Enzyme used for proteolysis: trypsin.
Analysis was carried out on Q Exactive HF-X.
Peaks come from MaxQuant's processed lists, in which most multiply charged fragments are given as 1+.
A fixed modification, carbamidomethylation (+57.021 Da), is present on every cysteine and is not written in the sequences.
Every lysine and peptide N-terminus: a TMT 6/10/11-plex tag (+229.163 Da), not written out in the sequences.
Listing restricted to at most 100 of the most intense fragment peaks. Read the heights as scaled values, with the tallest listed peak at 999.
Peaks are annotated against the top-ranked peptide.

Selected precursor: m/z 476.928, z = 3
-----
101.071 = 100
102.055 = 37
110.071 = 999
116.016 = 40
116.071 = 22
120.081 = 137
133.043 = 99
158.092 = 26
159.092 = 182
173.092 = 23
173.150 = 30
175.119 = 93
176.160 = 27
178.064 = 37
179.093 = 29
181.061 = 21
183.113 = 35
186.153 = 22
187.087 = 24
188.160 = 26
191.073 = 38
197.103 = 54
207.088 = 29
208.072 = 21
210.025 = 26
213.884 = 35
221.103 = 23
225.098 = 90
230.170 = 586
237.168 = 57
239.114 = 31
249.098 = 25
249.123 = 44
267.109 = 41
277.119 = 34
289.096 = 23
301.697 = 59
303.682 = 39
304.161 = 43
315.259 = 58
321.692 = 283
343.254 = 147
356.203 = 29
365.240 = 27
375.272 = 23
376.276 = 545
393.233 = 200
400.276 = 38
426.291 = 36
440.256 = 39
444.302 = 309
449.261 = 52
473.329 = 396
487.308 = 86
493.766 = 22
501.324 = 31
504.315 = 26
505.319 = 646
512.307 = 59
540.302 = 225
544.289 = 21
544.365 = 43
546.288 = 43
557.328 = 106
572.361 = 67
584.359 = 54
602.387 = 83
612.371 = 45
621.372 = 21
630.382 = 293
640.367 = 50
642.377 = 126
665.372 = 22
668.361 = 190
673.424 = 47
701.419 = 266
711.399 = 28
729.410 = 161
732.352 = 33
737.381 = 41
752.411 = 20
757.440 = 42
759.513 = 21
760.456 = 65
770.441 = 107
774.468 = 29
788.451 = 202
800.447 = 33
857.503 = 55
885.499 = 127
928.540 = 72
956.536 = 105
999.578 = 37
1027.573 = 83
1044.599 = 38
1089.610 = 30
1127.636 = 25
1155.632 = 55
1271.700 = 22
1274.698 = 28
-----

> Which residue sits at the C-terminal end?
Lysine, symbol K.

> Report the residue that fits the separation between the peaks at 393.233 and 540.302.
The gap comes to 147.069. The residue that fits is phenylalanine (F), residue mass 147.068.

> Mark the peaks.
230.170 whole tag, 376.276 y1, 473.329 y2, 540.302 b2, 393.233 b1, 668.361 b3, 120.081 imm. F, 101.071 imm. Q, 133.043 imm. C(cam), 512.307 a2, 237.168 y2++, 584.359 y3-NH3, 640.367 a3, 365.240 a1

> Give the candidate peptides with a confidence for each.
{"YFQCQPK": 0.85}

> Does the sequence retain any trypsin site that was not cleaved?
No.

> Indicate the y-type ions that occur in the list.
y1 and y2.

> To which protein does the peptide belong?
CAP-Gly domain-containing linker protein 1 (CLIP1, P30622), residues 262 to 268.

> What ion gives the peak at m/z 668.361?
You are looking at b3 at m/z 668.361, which corresponds to the first 3 residues (YFQ), charge 1+.